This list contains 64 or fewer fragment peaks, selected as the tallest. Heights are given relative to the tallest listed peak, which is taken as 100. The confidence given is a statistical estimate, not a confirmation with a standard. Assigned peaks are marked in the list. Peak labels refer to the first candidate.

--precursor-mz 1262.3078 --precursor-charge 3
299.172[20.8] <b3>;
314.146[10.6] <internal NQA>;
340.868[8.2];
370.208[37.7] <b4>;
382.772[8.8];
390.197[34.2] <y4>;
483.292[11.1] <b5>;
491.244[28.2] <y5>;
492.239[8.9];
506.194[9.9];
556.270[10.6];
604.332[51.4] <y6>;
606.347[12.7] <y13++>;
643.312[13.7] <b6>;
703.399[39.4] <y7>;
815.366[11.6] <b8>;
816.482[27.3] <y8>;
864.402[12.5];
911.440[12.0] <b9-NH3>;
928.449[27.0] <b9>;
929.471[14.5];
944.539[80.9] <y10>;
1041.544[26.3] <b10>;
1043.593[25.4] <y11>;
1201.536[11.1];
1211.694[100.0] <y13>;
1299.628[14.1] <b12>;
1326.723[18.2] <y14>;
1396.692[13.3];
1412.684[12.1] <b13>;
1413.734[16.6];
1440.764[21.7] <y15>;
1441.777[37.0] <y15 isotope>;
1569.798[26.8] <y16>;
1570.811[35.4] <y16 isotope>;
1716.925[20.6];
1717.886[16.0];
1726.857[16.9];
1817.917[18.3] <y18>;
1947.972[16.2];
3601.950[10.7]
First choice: ALNALC[Carbamidomethyl]N[Deamidated]GLIEELNQALETFENDPAVGAIVLTGGEK
Chance of being right: 95%
Modified residues: carbamidomethylation on C6 and deamidation on N7; Elemental formula: C164H266N42O58S

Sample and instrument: The sample originates from Cricetulus griseus. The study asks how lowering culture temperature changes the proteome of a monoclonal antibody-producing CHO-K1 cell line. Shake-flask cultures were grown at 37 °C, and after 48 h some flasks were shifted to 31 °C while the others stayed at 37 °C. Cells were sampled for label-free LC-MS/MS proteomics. Proteolytic enzyme: trypsin. MS instrument: Orbitrap Eclipse | fragmentation: HCD.